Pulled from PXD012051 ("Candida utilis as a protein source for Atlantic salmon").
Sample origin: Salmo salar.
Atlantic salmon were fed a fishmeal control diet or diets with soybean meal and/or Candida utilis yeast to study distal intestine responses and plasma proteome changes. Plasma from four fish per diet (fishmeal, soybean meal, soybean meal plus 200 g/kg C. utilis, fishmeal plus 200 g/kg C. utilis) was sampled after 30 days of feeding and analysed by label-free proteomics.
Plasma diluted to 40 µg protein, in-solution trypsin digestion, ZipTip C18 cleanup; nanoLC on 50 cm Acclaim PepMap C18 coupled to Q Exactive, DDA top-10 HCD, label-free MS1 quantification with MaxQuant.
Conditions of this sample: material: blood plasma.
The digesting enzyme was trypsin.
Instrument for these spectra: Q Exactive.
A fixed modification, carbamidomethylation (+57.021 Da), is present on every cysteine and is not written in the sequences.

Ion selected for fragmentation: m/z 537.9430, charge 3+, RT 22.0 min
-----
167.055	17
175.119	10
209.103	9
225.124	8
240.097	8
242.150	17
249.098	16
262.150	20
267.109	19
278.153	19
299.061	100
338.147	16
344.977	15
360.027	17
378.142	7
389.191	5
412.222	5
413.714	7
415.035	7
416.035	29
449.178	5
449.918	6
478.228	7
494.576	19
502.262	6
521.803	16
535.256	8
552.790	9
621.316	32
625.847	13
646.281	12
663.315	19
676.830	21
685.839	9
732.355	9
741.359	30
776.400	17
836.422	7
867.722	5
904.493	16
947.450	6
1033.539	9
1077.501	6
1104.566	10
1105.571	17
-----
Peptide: IQEHAEKIQEQMK (99%)
Mods: none | Chemical formula: C68H114N20O23S | Error: -0.9 ppm | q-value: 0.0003 | Protein's organism: Salmo salar | Observed mass: 1610.807 Da
Matched peaks: 225.124 is b2-NH3 | 242.150 is b2 | 278.153 is y2 | 338.147 is int(EHA) | 389.191 is y3-NH3 | 535.256 is y4 | 552.790 is y9 2+ | 621.316 is y10 2+ | 646.281 is y5-NH3 | 663.315 is y5 | 676.830 is y11-H2O 2+ | 685.839 is y11 2+ | 741.359 is y12-NH3 2+ | 776.400 is y6 | 836.422 is b7 | 904.493 is y7 | 1033.539 is y8 | 1104.566 is y9